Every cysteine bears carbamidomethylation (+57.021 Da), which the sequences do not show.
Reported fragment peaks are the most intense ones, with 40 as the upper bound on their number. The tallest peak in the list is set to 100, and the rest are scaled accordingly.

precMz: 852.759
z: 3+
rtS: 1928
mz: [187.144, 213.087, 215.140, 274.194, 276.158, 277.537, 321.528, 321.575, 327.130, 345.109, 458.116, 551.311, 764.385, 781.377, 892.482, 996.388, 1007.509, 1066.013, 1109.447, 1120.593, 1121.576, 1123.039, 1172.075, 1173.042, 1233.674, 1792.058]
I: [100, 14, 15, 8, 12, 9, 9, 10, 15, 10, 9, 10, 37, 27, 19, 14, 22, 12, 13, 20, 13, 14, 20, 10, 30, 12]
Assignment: TLPDNYDNYNILIDKPEYVEK
Confidence: probable
Could also be: none
Calculated monoisotopic mass: 2555.2431 Da; Neutral mass: 2555.255 Da
Annotation:
- 187.144: a2
- 213.087: internal PD
- 215.140: b2
- 276.158: y2
- 327.130: internal PDN
- 764.385: y6
- 781.377: y19³⁺
- 892.482: y7
- 1007.509: y8
- 1120.593: y9
- 1123.039: y18²⁺
- 1233.674: y10

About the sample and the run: Conditions of this sample: organism: Plasmodium falciparum; strain: NF54; extract: streptavidin pull-down of biotinylated proteins; method: nanoLC-MS/MS Orbitrap Exploris 480 DDA positive mode. Protease: trypsin. Peptides were fragmented with HCD.